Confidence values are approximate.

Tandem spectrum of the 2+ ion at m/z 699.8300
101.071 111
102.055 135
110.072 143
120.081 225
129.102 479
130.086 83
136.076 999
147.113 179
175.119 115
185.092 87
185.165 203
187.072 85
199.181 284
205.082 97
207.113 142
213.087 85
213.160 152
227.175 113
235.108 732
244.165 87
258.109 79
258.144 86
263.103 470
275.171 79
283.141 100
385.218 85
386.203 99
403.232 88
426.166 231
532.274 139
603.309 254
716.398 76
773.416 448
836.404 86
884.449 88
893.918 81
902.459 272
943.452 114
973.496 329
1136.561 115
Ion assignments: 101.07 (immonium Q); 102.06 (immonium E); 120.08 (immonium F); 129.10 (y1-H2O); 130.09 (y1-NH3); 136.08 (immonium Y); 147.11 (y1); 187.07 (internal EG); 235.11 (a2); 258.11 (internal EQ); 258.14 (y2-NH3); 263.10 (b2); 275.17 (y2); 385.22 (y3-H2O); 386.20 (y3-NH3); 403.23 (y3); 426.17 (b3); 532.27 (y4); 603.31 (y5); 716.40 (y6); 773.42 (y7); 884.45 (y8-H2O); 902.46 (y8); 973.50 (y9); 1136.56 (y10)
First choice: DFYAEGLAEQQK
Posterior probability: 99%
PTMs: none | Theoretical neutral mass: 1397.6463 Da | Bond coverage: 10 of 11 | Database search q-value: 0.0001 | Protein match: Uncharacterized protein (GL50803_0022806, A8B6T9) | Location: 12-23 | Species: Giardia intestinalis

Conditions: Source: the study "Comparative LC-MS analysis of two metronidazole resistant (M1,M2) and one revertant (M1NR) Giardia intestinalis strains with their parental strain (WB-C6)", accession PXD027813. Material from Giardia lamblia ATCC 50803 was analysed. Sample conditions: material: trophozoite cells; medium: TYI-S-33; strain: WB-C6; genotype: parental, metronidazole sensitive. Protease used: trypsin. Measured on Q Exactive Plus (HCD).